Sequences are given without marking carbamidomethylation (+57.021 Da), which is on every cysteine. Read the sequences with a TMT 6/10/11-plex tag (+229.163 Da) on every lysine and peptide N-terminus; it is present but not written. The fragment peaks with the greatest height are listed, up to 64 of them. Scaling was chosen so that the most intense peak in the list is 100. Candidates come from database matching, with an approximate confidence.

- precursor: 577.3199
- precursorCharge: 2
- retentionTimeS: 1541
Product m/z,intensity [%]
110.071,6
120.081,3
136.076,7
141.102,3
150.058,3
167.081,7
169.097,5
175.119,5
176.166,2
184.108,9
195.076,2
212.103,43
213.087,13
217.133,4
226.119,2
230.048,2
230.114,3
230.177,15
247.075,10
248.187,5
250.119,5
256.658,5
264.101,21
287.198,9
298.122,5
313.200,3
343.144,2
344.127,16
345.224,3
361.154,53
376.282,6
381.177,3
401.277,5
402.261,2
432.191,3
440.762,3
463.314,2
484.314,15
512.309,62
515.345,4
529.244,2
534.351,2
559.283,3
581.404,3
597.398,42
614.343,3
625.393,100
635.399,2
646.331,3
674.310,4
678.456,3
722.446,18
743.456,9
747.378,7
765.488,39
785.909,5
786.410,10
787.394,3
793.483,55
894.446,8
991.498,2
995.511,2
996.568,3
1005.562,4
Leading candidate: GPQLPAPNM (secure)
Modified residues: only the fixed ones
Elemental formula: C48[13C]4H85N12[15N]O14S
Precursor error: +7.6 ppm
Cleavages seen: 5 of 8
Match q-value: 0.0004
Species: Escherichia coli
Order not shown by the fragments: G1-L4
Fragment assignments: 150.058 [y1], 264.101 [y2], 361.154 [y3], 432.191 [y4], 529.244 [y5], 625.393 [b4], 722.446 [b5], 793.483 [b6], 247.075 [y2-NH3], 343.144 [y3-H2O], 344.127 [y3-NH3], 765.488 [a6], 141.102 [internal PA-CO], 169.097 [internal PA], 184.108 [internal PN-CO], 212.103 [internal PN], 226.119 [internal PQ]

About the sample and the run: The sample originates from Escherichia coli. Recorded for this sample: strain: DH5-alpha; material: cell lysate digest; medium: LB broth. The protease here was trypsin. Fragmentation: HCD; instrument: Orbitrap Fusion.